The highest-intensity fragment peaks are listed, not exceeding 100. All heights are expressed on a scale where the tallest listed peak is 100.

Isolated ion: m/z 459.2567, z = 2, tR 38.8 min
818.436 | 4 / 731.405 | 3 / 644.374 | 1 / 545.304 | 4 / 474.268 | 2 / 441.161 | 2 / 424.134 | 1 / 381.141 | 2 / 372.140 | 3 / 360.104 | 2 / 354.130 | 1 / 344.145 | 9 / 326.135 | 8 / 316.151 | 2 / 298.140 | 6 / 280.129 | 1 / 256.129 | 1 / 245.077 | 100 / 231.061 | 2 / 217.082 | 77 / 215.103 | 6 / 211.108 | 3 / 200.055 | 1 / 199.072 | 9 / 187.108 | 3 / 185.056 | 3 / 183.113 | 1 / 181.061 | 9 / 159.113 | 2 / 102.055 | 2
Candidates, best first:
- VSSVAGLER (fairly high)
Formula: C38H68N12O14
Monoisotopic mass: 916.4978 Da
Organism: Ramazzottius varieornatus
Peak identities:
- y4, 474.27
- y5, 545.30
- y6, 644.37
- y7, 731.41
- y8, 818.44
- b2, 187.11
- b3-H2O, 256.13
- a2, 159.11
- E immonium, 102.06

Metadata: The study's record names Ramazzottius varieornatus and Hypsibius exemplaris. Recorded for this sample: material: storage cells; treatment: starved 48 h. Digestion protease: trypsin. Fragmentation by HCD; spectra measured on Orbitrap Exploris 480.